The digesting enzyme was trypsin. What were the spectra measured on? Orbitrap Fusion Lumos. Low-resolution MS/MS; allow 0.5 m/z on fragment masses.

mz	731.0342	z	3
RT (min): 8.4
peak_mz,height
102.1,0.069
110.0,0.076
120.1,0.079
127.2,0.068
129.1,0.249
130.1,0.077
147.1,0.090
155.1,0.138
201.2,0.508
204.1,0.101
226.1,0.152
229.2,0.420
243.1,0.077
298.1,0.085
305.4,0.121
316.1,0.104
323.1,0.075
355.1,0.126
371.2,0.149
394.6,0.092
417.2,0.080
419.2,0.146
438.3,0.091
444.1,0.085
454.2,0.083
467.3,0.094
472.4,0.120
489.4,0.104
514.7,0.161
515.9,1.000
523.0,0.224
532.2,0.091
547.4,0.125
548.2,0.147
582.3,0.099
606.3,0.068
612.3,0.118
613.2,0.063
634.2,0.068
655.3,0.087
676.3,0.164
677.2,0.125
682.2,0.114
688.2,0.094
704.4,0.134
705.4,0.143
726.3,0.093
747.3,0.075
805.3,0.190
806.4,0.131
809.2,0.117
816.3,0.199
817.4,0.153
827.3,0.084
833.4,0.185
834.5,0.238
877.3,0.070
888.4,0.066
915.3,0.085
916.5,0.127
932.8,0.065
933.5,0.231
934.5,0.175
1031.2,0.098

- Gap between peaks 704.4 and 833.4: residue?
  Gap of 129.0 observed, consistent with residue mass 129.0 for glutamate (E).

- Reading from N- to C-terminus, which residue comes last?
  Residue: lysine (K).

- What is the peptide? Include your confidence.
  1) VESFKLEQTVPGAEEQNTGK (98%)

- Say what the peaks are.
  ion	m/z
F immonium	120.1
y1-H2O	129.1
y1	147.1
a2	201.2
y2	204.1
b2	229.2
b3-H2O	298.1
y3	305.4
b3	316.1
b7++	417.2
y4	419.2
y9++	467.3
y10++	515.9
y5	547.4
y18+++	655.3
y6	676.3
b6	704.4
y7	805.3
b7-NH3	816.3
b7	833.4
y9-NH3	916.5
y9	933.5
y9 iso1	934.5

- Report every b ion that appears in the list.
  b2, b3, b6 and b7.